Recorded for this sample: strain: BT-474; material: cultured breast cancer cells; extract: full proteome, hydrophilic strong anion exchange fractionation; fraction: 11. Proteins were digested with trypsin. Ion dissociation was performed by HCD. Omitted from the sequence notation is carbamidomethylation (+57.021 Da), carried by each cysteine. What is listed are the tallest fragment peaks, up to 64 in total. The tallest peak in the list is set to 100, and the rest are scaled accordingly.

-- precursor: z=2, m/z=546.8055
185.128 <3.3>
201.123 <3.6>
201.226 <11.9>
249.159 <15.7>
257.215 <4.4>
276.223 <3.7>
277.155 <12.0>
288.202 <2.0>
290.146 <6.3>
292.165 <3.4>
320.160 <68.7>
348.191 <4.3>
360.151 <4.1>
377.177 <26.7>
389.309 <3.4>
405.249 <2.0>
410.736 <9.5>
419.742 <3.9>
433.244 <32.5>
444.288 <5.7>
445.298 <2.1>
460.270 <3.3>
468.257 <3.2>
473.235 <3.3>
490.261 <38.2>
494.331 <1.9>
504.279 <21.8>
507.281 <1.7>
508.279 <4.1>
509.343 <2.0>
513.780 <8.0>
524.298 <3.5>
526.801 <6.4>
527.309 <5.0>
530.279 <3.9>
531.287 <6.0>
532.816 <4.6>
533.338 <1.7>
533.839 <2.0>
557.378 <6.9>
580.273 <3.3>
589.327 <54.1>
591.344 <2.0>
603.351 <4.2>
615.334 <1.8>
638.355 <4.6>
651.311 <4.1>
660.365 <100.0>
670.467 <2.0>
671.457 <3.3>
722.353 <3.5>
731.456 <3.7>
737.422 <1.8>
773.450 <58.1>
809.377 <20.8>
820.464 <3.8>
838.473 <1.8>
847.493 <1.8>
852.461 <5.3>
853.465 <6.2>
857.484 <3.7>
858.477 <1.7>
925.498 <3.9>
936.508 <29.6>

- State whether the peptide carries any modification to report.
  Yes. Modification entry: carbamylation on the N-terminus.

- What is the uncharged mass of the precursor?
  The neutral mass is 1091.596 Da, from (m/z − 1.00728) × 2.

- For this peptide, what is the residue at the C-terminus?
  It is arginine (R).

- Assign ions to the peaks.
  290.146,y2 +DR
377.177,y3 +S
490.261,y4 +L
589.327,y5 +V
660.365,y6 +A
773.450,y7 +L
936.508,y8 +Y
320.160,b2 +[Carbamyl]-LY
433.244,b3 +L
504.279,b4 +A
603.351,b5 +V
360.151,y3-17
473.235,y4-17
292.165,a2
405.249,a3
185.128,internal LA
201.123,internal LS
249.159,internal YL-28
277.155,internal YL
348.191,internal YLA

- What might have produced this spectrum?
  {"[Carbamyl]-LYLAVLSDR": "99%"}

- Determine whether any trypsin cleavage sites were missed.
  Missed cleavages: none.